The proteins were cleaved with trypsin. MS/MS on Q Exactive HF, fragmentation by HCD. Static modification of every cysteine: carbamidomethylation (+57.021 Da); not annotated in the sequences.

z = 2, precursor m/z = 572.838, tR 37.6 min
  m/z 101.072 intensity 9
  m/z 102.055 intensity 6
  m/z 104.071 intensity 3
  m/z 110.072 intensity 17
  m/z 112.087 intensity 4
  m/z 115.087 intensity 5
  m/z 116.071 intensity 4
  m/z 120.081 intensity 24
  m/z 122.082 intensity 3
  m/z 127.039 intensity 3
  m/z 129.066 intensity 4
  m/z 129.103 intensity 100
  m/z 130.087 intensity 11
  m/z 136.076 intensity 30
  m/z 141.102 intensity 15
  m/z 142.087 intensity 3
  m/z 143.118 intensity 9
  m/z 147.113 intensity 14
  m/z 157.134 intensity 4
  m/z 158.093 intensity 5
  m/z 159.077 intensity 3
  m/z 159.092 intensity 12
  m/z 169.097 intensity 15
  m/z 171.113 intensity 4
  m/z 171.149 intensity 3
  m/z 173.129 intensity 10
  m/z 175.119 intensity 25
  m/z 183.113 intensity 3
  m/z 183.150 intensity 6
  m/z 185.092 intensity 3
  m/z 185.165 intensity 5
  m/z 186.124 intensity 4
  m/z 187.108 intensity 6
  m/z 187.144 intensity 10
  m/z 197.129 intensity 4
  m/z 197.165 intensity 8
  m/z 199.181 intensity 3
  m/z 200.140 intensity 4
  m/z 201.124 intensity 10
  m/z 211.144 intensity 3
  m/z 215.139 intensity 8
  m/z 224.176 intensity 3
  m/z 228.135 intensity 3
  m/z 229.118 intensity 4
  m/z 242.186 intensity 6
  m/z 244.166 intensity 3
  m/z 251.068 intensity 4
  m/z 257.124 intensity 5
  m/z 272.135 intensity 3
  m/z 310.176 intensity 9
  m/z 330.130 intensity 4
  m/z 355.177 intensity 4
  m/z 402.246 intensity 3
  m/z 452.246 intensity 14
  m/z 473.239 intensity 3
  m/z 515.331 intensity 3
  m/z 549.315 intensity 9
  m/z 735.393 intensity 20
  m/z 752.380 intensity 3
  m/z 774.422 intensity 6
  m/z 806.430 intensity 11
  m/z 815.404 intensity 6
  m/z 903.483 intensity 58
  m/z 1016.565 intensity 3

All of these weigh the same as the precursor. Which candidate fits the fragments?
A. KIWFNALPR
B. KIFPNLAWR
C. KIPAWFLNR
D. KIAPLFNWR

KIPAWFLNR, listed as C. Ion matches (b and y): 5 for A, 5 for B, 9 for C and 6 for D.

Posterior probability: 99%
Fragment assignments:
- 175.12: y1+
- 402.25: y3+
- 549.32: y4+
- 735.39: y5+
- 806.43: y6+
- 903.48: y7+
- 452.25: y7++
- 1016.57: y8+
- 242.19: b2+
- 158.09: y1-NH3+
- 272.14: y2-NH3+
- 224.18: b2-H2O+
- 197.13: b4-NH3++
- 355.18: int PAW
- 112.09: imm(R-NH3)
- 120.08: imm(F)
- 159.09: imm(W)